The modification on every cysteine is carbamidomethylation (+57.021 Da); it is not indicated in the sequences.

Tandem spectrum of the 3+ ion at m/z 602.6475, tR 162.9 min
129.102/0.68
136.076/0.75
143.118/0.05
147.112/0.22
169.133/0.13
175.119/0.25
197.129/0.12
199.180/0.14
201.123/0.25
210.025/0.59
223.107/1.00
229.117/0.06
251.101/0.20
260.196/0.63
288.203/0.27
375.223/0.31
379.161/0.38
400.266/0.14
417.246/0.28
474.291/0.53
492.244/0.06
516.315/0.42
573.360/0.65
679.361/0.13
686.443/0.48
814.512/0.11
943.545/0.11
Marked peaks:
147.112: y1 +K
260.196: y2 +L
375.223: y3 +D
474.291: y4 +V
573.360: y5 +V
686.443: y6 +L
943.545: y8 +EQ
251.101: b2 +SY
379.161: b3 +Q
492.244: b4 +L
129.102: y1-18
223.107: a2
201.123: int. DL-28
229.117: int. DL
136.076: immonium Y
Top hit: SYQLADGQEQLVVDLK (near certain, 99%)
Precursor mass error: -0.0 ppm
Matched intensity: 70%
Bond coverage: 10 of 15
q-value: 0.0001
From protein: Membrane protein insertase YidC (yidC, P0A140)
Residues: 159-174
Protein's organism: Pseudomonas putida
Precursor neutral mass: 1804.921 Da
Stretches of unproven order: S1-Y2, A5-Q8, E9-Q10

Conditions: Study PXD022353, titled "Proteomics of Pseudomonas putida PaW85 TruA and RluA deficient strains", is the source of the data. The sample analysed here came from Pseudomonas putida KT2440. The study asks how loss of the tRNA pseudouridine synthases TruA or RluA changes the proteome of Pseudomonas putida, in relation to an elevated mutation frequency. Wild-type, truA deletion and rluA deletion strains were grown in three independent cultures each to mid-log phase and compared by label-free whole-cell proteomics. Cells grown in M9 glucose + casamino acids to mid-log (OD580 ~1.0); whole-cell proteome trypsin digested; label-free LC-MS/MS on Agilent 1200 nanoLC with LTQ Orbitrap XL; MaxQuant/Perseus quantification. Sample conditions: strain: PaW85 (KT2440 isogenic); material: whole cells; genotype: truA deletion; medium: M9 glucose + casamino acids; time: mid-log phase. enzyme=trypsin. Spectra were acquired on LTQ Orbitrap XL.